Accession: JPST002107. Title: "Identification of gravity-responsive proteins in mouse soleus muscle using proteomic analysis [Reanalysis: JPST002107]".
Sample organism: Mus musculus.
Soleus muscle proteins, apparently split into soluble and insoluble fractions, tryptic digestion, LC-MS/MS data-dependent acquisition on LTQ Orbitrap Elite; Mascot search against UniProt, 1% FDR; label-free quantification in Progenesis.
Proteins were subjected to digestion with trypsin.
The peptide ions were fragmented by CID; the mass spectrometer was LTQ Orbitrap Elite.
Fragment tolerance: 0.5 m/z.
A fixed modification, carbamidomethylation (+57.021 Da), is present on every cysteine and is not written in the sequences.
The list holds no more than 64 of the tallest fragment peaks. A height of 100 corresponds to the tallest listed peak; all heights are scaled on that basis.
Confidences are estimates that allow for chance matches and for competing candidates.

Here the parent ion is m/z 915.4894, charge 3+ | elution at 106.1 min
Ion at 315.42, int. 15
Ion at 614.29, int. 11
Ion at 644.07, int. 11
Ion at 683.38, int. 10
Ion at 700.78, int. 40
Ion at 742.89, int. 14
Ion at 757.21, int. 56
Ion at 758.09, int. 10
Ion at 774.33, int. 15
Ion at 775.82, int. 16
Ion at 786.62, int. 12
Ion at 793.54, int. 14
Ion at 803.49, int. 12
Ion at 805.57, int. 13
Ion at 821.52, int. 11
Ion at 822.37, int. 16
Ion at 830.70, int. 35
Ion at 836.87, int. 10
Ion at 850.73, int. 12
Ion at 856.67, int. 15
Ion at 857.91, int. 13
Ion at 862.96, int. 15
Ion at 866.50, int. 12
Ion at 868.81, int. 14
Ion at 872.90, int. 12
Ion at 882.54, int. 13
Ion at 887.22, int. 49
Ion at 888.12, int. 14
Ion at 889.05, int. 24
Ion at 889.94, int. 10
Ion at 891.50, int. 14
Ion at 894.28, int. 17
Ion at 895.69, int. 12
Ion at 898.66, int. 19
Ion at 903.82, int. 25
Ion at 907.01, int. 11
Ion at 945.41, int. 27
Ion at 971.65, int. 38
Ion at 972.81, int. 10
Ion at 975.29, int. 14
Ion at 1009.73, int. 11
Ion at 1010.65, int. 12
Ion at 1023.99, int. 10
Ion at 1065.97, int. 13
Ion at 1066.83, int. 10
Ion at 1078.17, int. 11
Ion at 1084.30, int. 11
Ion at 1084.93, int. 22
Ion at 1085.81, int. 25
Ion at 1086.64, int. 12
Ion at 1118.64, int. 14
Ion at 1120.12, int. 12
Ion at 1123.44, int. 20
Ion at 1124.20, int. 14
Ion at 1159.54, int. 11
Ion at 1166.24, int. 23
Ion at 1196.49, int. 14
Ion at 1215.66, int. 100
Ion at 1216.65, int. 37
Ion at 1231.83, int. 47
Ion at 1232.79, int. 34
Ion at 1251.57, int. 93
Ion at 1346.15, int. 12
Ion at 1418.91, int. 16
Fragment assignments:
| m/z | ion |
|---|---|
| 315.42 | y3 +APK |
| 856.67 | y8 |
| 971.65 | y9 +D |
| 1084.93 | y10 +I |
| 1231.83 | y11 +F |
| 805.57 | b7 |
| 700.78 | b13(2+) |
| 945.41 | b17(2+) |
| 1009.73 | b18(2+) +E |
| 1159.54 | b21(2+) +LDA |
| 1215.66 | b22(2+) +I |
| 1251.57 | b23(2+) +A |
| 757.21 | y21(3+) or b14(2+) |
| 972.81 | y9 iso1 |
| 1232.79 | y11 iso1 |
Rank 1: KAFEEAEKN[Deamidated]APAIIFIDELDAIAPK
Confidence: fair, 80%
Alternative assignments: something unlisted (speculative, 20%)